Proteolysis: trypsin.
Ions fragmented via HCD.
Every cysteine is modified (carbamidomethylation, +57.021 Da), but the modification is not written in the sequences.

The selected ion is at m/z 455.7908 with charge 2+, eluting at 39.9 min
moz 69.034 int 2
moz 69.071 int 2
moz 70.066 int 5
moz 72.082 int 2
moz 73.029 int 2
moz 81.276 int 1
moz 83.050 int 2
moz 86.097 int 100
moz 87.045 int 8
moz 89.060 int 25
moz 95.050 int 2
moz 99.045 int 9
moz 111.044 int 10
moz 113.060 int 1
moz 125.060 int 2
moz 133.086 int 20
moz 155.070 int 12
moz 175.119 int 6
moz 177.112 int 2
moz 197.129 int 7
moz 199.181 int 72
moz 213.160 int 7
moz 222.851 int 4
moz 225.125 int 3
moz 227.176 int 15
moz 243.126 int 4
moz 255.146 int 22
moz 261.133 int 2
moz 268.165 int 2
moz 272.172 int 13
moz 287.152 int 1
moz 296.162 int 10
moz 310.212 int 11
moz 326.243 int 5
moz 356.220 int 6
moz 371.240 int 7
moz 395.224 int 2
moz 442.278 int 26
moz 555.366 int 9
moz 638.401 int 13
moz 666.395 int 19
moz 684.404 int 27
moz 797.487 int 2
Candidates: {"LIT[+27.9949]IAVPR": "good, 90%"}
Theoretical neutral mass: 909.5648 Da
Error: +2.5 ppm
Matched intensity: 67%
Bonds covered: 7 of 7
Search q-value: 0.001
Measured neutral mass: 909.567 Da
Order not fixed by the main ion series: none
Marked peaks:
* 70.07 = imm. P
* 72.08 = imm. V
* 86.10 = imm. L/I
* 175.12 = y1
* 197.13 = internal-VP
* 199.18 = a2
* 227.18 = b2
* 255.15 = y2-17
* 268.17 = internal-AVP
* 272.17 = y2
* 356.22 = b3
* 371.24 = y3
* 442.28 = y4
* 555.37 = y5
* 666.40 = y6-18
* 684.40 = y6
* 797.49 = y7